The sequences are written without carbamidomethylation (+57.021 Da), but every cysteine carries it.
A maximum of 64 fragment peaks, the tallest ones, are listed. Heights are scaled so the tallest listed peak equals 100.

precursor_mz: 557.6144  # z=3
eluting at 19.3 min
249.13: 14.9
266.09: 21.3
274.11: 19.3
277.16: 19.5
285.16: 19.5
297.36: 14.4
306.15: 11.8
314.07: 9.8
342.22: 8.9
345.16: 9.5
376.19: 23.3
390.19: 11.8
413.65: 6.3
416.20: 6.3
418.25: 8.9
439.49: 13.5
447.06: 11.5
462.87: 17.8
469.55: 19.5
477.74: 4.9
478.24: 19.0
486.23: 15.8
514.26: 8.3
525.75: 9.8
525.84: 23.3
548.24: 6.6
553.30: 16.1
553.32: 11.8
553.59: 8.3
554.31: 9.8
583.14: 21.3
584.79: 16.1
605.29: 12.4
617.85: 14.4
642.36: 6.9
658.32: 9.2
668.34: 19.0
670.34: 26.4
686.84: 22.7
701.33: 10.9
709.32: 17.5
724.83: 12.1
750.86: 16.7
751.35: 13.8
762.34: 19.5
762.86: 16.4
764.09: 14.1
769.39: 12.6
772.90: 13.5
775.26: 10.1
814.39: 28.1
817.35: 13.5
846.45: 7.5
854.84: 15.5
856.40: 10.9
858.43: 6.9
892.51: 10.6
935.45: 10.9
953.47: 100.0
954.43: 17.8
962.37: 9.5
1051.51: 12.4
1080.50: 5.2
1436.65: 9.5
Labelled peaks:
553.30 y4
277.16 y4^2+
668.34 y5 +N[Deamidated]
769.39 y6 +T
856.40 y7 +S
953.47 y8 +P
584.79 y10^2+ +TN
658.32 y11^2+ +F
750.86 y13^2+ +NA
285.16 b3 +AVN
376.19 y6-H2O^2+
935.45 y8-H2O
525.75 y9-NH3^2+
486.23 b5-NH3
701.33 b7-NH3
Sequence: AVNAFTNPSTN[Deamidated]SYKR (90%)
Modifications: deamidation on N11
Elemental formula: C72H111N21O25
Precursor mass error: +9.2 ppm
Share of listed intensity explained: 32%
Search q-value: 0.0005
Source protein: Glutamine synthetase (glnA, Q57DC5)
Precursor neutral mass: 1669.821 Da

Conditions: The sample was taken from Brucella abortus. Conditions of this sample: material: cell lysate; extract: Strep-tag affinity pull-down of MpcA (MagStrep XT beads). Proteins were subjected to digestion with trypsin. The instrument used was timsTOF Pro.